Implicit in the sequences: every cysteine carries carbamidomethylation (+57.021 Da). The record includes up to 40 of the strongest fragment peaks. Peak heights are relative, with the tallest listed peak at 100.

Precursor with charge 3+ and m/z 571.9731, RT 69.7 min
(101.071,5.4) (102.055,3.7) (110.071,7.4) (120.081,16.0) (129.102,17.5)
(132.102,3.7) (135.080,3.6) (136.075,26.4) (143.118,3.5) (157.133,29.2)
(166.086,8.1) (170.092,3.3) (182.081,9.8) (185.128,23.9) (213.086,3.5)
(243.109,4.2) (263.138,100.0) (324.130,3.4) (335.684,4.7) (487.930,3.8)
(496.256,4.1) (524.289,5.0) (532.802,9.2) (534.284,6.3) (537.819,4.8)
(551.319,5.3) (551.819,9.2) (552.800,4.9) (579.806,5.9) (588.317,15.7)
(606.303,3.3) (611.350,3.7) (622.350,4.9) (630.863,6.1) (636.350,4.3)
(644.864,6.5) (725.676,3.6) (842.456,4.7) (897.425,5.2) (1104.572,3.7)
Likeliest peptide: AIVNKAHQANQLYPF (0.90)
PTMs: none
Chemical formula: C79H120N22O21
Calculated mass: 1712.8998 Da
Error: -1.4 ppm
Matched intensity: 65%
Species: Homo sapiens
Neutral mass: 1712.897 Da
Order not fixed by the main ion series: A1-I2, V3-N10
Fragment annotation: 263.14 = y2 | 157.13 = a2 | 136.08 = Imm-Y | 185.13 = b2 | 120.08 = Imm-F | 588.32 = b11++ | 166.09 = y1 | 110.07 = Imm-H | 644.86 = b12++ | 579.81 = b11-NH3++ | 101.07 = Imm-Q | 524.29 = b10++ | 636.35 = b12-NH3++ | 243.11 = internal NQ

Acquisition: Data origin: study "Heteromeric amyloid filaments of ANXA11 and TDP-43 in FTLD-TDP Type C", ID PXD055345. The sample material stems from Homo sapiens. The sample: material: prefrontal cortex, sarkosyl-insoluble filament extract; clinical group: FTLD-TDP type C; extract: sarkosyl-insoluble, chymotrypsin digest; fraction: 2. Proteolysis: chymotrypsin. Setup: Q Exactive Plus, HCD.